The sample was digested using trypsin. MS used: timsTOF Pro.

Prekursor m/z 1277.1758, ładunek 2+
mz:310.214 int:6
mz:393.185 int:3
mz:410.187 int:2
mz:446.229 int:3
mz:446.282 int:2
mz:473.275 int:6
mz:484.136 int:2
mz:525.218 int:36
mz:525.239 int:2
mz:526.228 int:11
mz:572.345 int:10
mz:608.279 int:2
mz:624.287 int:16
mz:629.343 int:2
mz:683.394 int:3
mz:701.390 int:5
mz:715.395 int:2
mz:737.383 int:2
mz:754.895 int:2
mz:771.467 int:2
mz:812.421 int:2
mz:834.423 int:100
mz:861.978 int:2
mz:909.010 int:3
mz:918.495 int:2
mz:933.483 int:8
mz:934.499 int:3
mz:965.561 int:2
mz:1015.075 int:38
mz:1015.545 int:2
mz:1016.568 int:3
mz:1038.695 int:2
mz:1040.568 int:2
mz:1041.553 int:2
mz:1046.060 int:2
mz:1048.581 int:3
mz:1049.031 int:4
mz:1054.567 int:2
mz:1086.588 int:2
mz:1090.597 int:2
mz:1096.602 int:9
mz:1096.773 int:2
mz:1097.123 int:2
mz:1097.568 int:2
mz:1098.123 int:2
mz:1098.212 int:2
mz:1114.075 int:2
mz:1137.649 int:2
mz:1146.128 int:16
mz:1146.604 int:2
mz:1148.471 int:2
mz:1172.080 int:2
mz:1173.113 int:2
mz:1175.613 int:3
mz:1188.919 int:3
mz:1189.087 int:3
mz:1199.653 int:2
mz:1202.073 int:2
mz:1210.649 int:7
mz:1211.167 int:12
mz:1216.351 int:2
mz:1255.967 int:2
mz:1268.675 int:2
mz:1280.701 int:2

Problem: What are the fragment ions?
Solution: 310.214 is LVP internal, 473.275 is PLVY internal, 525.218 is y4, 572.345 is PLVYV internal, 624.287 is y5, 683.394 is b6, 701.390 is PLVYVE internal, 737.383 is y6, 834.423 is y7, 909.010 is b16²⁺, 933.483 is y8, 1015.075 is b18²⁺, 1049.031 is y18-H2O²⁺, 1054.567 is b9, 1096.602 is b19²⁺, 1146.128 is b20²⁺, 1175.613 is y10, 1210.649 is b21²⁺, 1268.675 is p-NH3²⁺

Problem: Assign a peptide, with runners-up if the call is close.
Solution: IVLLDESFHPLNELVPLVYVED
Certainty: 99%

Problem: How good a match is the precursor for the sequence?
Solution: m/z calculated: 1277.1780. Resulting error: -1.7 ppm.

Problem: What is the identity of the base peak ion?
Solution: The ion y7 gives the peak at m/z 834.423; it corresponds to the last 7 residues (PLVYVED), charge 1+.

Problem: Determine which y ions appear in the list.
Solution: y4, y5, y6, y7, y8 and y10.

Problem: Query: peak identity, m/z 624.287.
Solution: Ion: y5. m/z: 624.287. Corresponds to the last 5 residues (VYVED), charge 1+.